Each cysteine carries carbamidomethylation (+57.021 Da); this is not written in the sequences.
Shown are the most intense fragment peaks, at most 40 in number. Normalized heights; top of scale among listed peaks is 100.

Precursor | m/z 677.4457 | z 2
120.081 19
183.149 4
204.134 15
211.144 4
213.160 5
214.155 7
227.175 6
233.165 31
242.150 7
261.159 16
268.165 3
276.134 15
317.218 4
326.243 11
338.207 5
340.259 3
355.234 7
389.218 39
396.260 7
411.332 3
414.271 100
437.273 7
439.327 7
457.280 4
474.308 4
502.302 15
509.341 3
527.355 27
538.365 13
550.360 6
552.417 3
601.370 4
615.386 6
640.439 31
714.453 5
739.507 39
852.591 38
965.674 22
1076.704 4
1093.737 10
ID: LFQLLVLLPLGK (99%)
Modifications: none; Calculated monoisotopic mass: 1352.8795 Da; Error: -2.0 ppm; Intensity explained: 91%; Source protein: Cerberus (CER1, O95813); Position in protein: 5-16; Species: Homo sapiens; Measured neutral mass: 1352.877 Da
Ion assignments:
mz,ion
120.081,immonium F
183.149,internal-LP-CO
204.134,y2
211.144,internal-LP
213.160,internal-LV
214.155,internal-QL-CO
227.175,internal-LL
233.165,a2
242.150,internal-QL
261.159,b2
268.165,internal-PLG
276.134,internal-FQ
317.218,y3
326.243,internal-LLV
355.234,internal-QLL
389.218,b3
396.260,y4-H2O
414.271,y4
439.327,internal-LLVL
474.308,a4
502.302,b4
527.355,y5
615.386,b5
640.439,y6
714.453,b6
739.507,y7
852.591,y8
965.674,y9
1076.704,y10-NH3
1093.737,y10

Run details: Organism of origin: Homo sapiens. Fragmented by HCD.